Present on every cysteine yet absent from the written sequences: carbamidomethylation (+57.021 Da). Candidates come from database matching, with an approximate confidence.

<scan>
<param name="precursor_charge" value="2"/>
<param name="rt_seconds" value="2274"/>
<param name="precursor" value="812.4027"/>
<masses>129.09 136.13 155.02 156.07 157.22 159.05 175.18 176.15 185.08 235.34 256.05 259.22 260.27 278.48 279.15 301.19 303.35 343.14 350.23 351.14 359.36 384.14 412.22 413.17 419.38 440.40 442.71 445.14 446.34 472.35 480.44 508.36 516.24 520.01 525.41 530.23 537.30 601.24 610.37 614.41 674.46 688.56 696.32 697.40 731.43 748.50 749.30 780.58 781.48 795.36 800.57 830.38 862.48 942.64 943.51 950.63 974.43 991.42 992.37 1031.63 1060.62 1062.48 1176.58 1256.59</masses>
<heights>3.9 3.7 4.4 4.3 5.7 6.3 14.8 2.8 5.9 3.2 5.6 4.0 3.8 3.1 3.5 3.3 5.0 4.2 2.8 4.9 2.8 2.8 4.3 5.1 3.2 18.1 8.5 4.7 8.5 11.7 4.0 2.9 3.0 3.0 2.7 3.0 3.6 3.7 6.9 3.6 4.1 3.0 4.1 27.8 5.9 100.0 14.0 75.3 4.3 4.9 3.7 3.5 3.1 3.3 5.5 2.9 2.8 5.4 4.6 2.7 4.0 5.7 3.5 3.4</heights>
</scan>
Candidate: ALAYM[Oxidation]DLRPGTPM[Oxidation]R
Confidence in the match: 90%
Lower-ranked matches: -
PTMs: oxidation on M5 and oxidation on M13; Molecular formula: C69H114N20O21S2; Mass error: -0.0 ppm; Backbone bonds with an ion: 6 of 13; Protein: 3-isopropylmalate dehydratase large subunit (leuC, A0QUY9); Protein's organism: Mycolicibacterium smegmatis
Ions assigned: {"y1": 175.18, "y6": 674.46, "y7": 830.38, "y8": 943.51, "y8^2": 472.35, "b2": 185.08, "b3": 256.05, "b8": 950.63, "imm Y": 136.13}

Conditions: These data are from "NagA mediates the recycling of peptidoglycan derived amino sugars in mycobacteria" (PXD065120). The sample comes from Mycolicibacterium smegmatis. Conditions of this sample: material: whole cells; medium: Middlebrook 7H9; time: mid-exponential phase (OD600 0.8); genotype: wild type. Protease: trypsin. Instrument = Orbitrap Fusion. Expect fragment mass errors of up to 0.5 m/z.